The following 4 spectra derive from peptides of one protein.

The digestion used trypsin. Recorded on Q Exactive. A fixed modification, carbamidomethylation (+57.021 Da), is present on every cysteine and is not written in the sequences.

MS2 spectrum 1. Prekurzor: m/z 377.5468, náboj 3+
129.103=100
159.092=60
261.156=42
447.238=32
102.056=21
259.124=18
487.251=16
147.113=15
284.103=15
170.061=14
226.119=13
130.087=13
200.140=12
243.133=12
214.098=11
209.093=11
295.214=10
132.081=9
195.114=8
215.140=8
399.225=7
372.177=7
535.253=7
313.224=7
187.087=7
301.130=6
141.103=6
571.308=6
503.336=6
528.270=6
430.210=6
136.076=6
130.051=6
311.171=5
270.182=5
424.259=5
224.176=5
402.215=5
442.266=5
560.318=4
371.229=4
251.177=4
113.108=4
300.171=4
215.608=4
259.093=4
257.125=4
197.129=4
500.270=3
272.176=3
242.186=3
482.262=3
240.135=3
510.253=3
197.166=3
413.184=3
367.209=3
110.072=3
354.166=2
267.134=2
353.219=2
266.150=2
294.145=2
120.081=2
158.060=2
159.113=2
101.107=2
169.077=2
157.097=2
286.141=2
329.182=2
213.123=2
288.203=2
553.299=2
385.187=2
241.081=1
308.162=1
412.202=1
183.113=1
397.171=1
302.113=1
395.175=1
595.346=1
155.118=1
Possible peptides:
1. AKLEELWNK - confident, 99%
Peaks accounted for: 147.113 y1+, 261.156 y2+, 447.238 y3+, 560.318 y4+, 311.171 y7+++, 200.140 b2+, 313.224 b3+, 442.266 b4+, 571.308 b5+, 129.103 y1-H2O+, 130.087 y1-NH3+, 430.210 y3-NH3+, 215.608 y3-NH3++, 183.113 b2-NH3+, 295.214 b3-H2O+, 424.259 b4-H2O+, 213.123 b4-NH3++, 553.299 b5-H2O+, 353.219 internal-KLE-H2O, 354.166 internal-LEE-H2O, 371.229 internal-KLE, 372.177 internal-LEE, 500.270 internal-KLEE, 101.107 immonium K, 102.056 immonium E, 159.092 immonium W

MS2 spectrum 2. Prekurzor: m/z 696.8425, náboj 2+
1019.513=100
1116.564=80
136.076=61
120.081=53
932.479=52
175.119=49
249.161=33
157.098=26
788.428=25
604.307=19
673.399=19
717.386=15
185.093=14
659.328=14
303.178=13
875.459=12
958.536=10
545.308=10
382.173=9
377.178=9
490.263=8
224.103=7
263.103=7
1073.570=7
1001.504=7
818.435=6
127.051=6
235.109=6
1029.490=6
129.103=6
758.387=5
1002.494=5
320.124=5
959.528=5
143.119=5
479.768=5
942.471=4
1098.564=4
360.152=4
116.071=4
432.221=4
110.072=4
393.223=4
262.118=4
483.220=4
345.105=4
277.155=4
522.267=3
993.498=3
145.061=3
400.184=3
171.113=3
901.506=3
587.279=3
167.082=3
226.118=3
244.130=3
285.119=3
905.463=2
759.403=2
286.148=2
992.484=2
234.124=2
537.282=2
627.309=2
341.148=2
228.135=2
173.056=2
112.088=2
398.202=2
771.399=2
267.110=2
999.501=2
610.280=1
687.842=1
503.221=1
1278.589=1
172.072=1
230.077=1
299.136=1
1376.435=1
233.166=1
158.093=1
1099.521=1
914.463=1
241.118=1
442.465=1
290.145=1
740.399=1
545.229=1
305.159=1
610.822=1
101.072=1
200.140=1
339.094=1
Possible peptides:
1. GDFDGIDKLEQR - confident, 99%
Peaks accounted for: 175.119 y1+, 303.178 y2+, 432.221 y3+, 545.308 y4+, 673.399 y5+, 788.428 y6+, 901.506 y7+, 958.536 y8+, 479.768 y8++, 1073.570 y9+, 537.282 y9++, 610.822 y10++, 173.056 b2+, 320.124 b3+, 158.093 y1-NH3+, 286.148 y2-NH3+, 771.399 y6-NH3+, 659.328 y11-H2O++, 145.061 a2+, 687.842 p-H2O++, 101.072 immonium Q, 112.088 immonium R-NH3, 120.081 immonium F
Probable second peptide in the scan: YLPSGGTINISDR, 2+, precursor 696.87. Ions: 277.155 b2+, 290.145 y2+, 377.178 y3+, 490.263 y4+, 604.307 y5+, 717.386 y6+, 818.435 y7+, 875.459 y8+, 932.479 y9+, 1019.513 y10+, 1116.564 y11+

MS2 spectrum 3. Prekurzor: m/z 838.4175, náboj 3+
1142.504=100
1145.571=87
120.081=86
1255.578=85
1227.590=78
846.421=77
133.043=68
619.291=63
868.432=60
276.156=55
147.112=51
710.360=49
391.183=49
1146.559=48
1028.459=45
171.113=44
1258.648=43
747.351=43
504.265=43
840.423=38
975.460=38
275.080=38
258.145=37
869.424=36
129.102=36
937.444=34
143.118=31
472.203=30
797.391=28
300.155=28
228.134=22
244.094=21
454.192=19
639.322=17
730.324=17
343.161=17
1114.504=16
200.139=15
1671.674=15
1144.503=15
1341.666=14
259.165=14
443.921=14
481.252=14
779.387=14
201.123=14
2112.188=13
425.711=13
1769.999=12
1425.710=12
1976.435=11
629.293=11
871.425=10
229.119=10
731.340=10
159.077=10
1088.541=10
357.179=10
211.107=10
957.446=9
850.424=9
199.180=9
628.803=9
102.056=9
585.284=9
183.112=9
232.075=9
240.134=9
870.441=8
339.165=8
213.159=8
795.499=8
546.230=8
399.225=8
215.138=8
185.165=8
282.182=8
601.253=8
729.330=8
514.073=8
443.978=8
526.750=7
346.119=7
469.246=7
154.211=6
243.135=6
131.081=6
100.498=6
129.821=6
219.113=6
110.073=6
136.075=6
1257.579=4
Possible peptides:
1. TRFSFASACNLLGLEVQDLDEK - confident, 99%
Peaks accounted for: 147.112 y1+, 276.156 y2+, 391.183 y3+, 504.265 y4+, 619.291 y5+, 747.351 y6+, 846.421 y7+, 975.460 y8+, 1088.541 y9+, 1145.571 y10+, 1258.648 y11+, 639.322 b5+, 710.360 b6+, 797.391 b7+, 868.432 b8+, 1028.459 b9+, 1142.504 b10+, 1255.578 b11+, 1425.710 b13+, 129.102 y1-H2O+, 258.145 y2-H2O+, 729.330 y6-H2O+, 730.324 y6-NH3+, 957.446 y8-H2O+, 779.387 b7-H2O+, 850.424 b8-H2O+, 425.711 b8-H2O++, 1114.504 a10+, 1227.590 a11+, 131.081 internal-AS-CO, 143.118 internal-LG-CO, 159.077 internal-AS, 171.113 internal-LG, 200.139 internal-NL-CO, 201.123 internal-EV-CO, 211.107 internal-EV-H2O, 215.138 internal-LE-CO, 219.113 internal-FA, 228.134 internal-NL, 229.119 internal-EV, 232.075 internal-AC, 243.135 internal-LE, 244.094 internal-QD, 275.080 internal-CN, 300.155 internal-GLE, 339.165 internal-EVQ-H2O, 343.161 internal-VQD, 346.119 internal-ACN, 357.179 internal-EVQ, 399.225 internal-GLEV, 472.203 internal-EVQD, 102.056 immonium E, 120.081 immonium F, 133.043 immonium C(cam)

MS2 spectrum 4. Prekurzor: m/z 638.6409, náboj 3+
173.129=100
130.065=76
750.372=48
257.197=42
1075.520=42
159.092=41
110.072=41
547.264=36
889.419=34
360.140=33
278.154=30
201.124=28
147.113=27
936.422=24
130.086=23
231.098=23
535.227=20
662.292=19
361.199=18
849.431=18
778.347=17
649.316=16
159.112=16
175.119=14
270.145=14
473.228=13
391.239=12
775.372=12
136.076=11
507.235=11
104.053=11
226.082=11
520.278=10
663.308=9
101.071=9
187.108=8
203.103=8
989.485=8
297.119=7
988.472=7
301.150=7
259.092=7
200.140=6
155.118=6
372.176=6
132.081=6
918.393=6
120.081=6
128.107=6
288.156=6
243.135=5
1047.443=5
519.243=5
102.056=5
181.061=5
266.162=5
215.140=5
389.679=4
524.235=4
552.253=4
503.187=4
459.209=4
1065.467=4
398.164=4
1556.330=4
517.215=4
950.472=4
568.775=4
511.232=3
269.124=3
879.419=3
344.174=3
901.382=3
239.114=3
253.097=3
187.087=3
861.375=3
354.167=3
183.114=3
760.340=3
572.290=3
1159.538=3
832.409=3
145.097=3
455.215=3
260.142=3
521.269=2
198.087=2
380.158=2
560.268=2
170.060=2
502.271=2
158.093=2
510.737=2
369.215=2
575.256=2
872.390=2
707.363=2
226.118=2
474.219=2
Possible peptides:
1. (pyro)-QNATHKDWTVTEELMK - confident, 99%
Peaks accounted for: 147.113 y1+, 278.154 y2+, 391.239 y3+, 520.278 y4+, 649.316 y5+, 750.372 y6+, 849.431 y7+, 950.472 y8+, 226.082 b2+, 297.119 b3+, 398.164 b4+, 535.227 b5+, 663.308 b6+, 778.347 b7+, 389.679 b7++, 1065.467 b9+, 130.086 y1-NH3+, 260.142 y2-H2O+, 502.271 y4-H2O+, 832.409 y7-NH3+, 560.268 y9-NH3++, 380.158 b4-H2O+, 517.215 b5-H2O+, 760.340 b7-H2O+, 524.235 b9-H2O++, 198.087 a2+, 269.124 a3+, 354.167 internal-EEL-H2O, 360.140 internal-TEE, 372.176 internal-EEL, 459.209 internal-VTEE, 101.071 immonium Q, 102.056 immonium E, 104.053 immonium M, 110.072 immonium H, 159.092 immonium W
Probable second peptide in the scan: TVSVNIDGEWR, 2+, precursor 638.32. Ions: 175.119 y1+, 201.124 b2+, 288.156 b3+, 361.199 y2+, 547.264 y4+, 662.292 y5+, 775.372 y6+, 889.419 y7+, 1075.520 y9+

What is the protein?
Knotted carbamoyltransferase YgeW (ygeW, A0A0B7GWW4, Treponema phagedenis).

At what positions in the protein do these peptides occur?
TRFSFASACNLLGLEVQDLDEK (73-94), GDFDGIDKLEQR (287-298), QNATHKDWTVTEELMK (302-317), AKLEELWNK (381-389).

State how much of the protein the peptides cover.
The sequence coverage is 59 of 397 residues, equal to 15%.